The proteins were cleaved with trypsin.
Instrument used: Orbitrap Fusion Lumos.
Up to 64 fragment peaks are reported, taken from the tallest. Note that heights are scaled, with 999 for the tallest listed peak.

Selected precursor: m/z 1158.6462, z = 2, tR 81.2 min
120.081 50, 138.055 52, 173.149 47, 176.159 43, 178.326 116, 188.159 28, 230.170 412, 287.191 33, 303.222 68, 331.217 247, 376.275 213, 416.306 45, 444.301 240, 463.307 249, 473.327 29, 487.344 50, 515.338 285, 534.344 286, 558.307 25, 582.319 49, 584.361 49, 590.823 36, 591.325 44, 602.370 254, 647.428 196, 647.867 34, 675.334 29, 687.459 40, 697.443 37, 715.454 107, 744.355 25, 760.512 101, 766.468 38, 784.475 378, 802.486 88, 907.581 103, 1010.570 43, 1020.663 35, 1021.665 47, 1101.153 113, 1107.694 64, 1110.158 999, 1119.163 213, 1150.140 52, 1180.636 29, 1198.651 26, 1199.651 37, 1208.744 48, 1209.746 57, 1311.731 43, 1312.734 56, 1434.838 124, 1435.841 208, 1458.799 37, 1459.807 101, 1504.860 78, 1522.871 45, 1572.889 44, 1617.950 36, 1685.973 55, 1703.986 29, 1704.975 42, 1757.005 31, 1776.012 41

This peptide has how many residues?
Length: 17 residues.

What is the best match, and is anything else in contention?
(+229.16)-TLASLS(+79.97)PETSLFIIASK(+229.16) (0.99)

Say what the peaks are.
y1	376.28
y2	463.31
y3	534.34
y4	647.43
y5	760.51
y6	907.58
y7	1020.66
y8	1107.69
y9	1208.74
y11	1434.84
b1	331.22
b2	444.30
b3	515.34
b4	602.37
b5	715.45
y14-H3PO4	1703.99
b4-H2O	584.36
b5-H2O	697.44
b6-H3PO4	784.48
b8-H3PO4	1010.57
b10-H3PO4	1198.65
b11-H3PO4	1311.73
b12-H3PO4	1458.80
a1	303.22
a2	416.31
a3	487.34
a5	687.46
precursor-NH3^2	1150.14
int. PETSLF	675.33
imm(F)	120.08
tag ion	230.17
b10-H3PO4+i	1199.65
y9+i	1209.75
b11-H3PO4+i	1312.73
y11+i	1435.84
y14-H3PO4+i	1704.98